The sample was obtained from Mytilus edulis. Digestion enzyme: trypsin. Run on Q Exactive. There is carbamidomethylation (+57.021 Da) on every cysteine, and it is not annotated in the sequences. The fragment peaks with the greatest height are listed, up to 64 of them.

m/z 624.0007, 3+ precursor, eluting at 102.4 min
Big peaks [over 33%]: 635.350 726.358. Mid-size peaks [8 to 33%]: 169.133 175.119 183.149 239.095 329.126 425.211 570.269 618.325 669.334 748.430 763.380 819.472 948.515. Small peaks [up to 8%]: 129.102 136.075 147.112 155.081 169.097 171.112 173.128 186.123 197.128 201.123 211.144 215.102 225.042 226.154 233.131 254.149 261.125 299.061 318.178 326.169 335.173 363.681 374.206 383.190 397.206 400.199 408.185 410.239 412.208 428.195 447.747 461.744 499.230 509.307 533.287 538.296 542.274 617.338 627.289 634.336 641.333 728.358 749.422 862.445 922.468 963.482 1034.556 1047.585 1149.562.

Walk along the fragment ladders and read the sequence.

Neutral precursor mass: 1868.980 Da, from m/z 624.0007 at charge 3+.

y ladder from the C-terminus, baseline water + proton = 19.018:
y1 175.119: +156.101 = R
y3 425.211: +250.092 = a mass that would fit S + Y
y4 538.296: +113.085 = L/I
y5 635.350: +97.054 = P
y6 748.430: +113.080 = L/I
y7 819.472: +71.042 = A
y8 948.515: +129.043 = E
y9 1047.585: +99.070 = V
Taking the last y ion from MH+ leaves 822.40 = a stretch that the mass alone does not identify

In the b series, reading runs from the N-terminus and begins at a proton (1.007):
b 329.126: +328.119 = a stretch that the mass alone does not identify
b 428.195: +99.069 = V
b 499.230: +71.035 = A
b 570.269: +71.039 = A
b 669.334: +99.065 = V
b 726.358: +57.024 = G
b 922.468: +196.110 = a mass that would fit P + V

The complement of y 1047.585 lies 97.05 from b 726.358: P

The steps fix {328.119}VAAVGPVEALPL{250.092}R, where a mass stands for residues that they leave open. I and L are not distinguished.

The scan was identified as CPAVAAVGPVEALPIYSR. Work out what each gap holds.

- C(cam)PA: calculated 328.121, observed 328.119
- YS: calculated 250.095, observed 250.092
Calculated mass 1868.982 Da; observed 1868.980 Da.

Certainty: 98%
Assigned peaks: 136.075 [imm(Y)], 155.081 [internal GP], 169.097 [internal PA], 169.133 [internal PV-CO], 171.112 [internal AV], 175.119 [y1], 183.149 [internal LP-CO], 197.128 [internal PV], 211.144 [internal LP], 254.149 [internal VGP], 318.178 [y5^2], 326.169 [internal PVE], 329.126 [b3], 374.206 [internal PIY], 383.190 [internal GPVE], 397.206 [internal PVEA], 400.199 [a4], 408.185 [y3-NH3], 410.239 [y7^2], 425.211 [y3], 428.195 [b4], 499.230 [b5], 509.307 [internal PAVAAV], 538.296 [y4], 542.274 [a6], 570.269 [b6], 617.338 [y5-H2O], 618.325 [prec-NH3^3], 635.350 [y5], 669.334 [b7], 726.358 [b8], 748.430 [y6], 819.472 [y7], 922.468 [b10], 948.515 [y8], 1047.585 [y9]